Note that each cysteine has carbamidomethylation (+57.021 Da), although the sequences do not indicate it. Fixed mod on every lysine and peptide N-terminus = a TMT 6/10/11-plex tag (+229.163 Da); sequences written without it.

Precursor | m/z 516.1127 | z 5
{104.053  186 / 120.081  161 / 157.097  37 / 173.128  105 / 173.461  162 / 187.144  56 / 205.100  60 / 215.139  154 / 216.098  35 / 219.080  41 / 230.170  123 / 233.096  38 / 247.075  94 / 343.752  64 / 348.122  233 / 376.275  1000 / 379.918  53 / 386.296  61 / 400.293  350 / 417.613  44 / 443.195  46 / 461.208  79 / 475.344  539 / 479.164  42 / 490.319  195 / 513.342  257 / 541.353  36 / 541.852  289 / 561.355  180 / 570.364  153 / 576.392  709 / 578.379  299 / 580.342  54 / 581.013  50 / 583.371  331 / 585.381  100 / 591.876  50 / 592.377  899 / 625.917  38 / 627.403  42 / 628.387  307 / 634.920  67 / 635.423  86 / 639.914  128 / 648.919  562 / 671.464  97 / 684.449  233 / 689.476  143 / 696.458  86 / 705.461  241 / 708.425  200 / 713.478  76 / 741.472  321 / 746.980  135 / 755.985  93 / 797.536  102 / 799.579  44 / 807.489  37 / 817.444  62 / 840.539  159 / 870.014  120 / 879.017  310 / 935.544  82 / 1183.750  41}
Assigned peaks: {"y1": 376.28, "y2": 475.34, "y3": 576.39, "y4": 689.48, "y6": 935.54, "b2(2+)": 343.75, "b3": 799.58, "b3(2+)": 400.29, "b5(2+)": 513.34, "b6(2+)": 541.85, "b7": 1183.75, "b7(2+)": 592.38, "b8(2+)": 648.92, "b9(2+)": 705.46, "b10(2+)": 755.99, "b12(2+)": 879.02, "y4-H2O": 671.46, "b7-H2O(2+)": 583.37, "b8-H2O(2+)": 639.91, "b9-H2O(2+)": 696.46, "b10-H2O(2+)": 746.98, "b12-H2O(2+)": 870.01, "internal TI-CO": 187.14, "internal TM-CO": 205.10, "internal TI": 215.14, "internal MD-CO": 219.08, "internal TM": 233.10, "internal MD": 247.08, "internal TMD": 348.12, "internal LTMD": 461.21, "internal TMDM": 479.16, "imm. M": 104.05, "whole tag": 230.17}
Likeliest peptide: VKIPEGTILTMDMLTVK - 99%
Share of listed intensity explained: 68%
Source protein: N-acetylneuraminate-9-phosphate synthase (NANS, Q9NR45)
Protein positions: 299-315
Species: Homo sapiens
Precursor neutral mass: 2575.527 Da
Residues whose order the peaks leave open: V1-K2, P4-E5
Probably co-isolated: DAVLLVFANK/3 at m/z 516.66, with y2 490.32, y3 561.36, b4 628.39, y4 708.43, b5 741.47, y5 807.49, b6 840.54

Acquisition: Sample: Homo sapiens. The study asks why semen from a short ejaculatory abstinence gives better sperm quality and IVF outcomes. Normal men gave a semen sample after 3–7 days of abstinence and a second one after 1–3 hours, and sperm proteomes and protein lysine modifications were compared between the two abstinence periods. Sample details: material: sperm from semen; clinical group: normal. Proteolysis: trypsin. MS2 spectra: HCD, acquired on Orbitrap Fusion.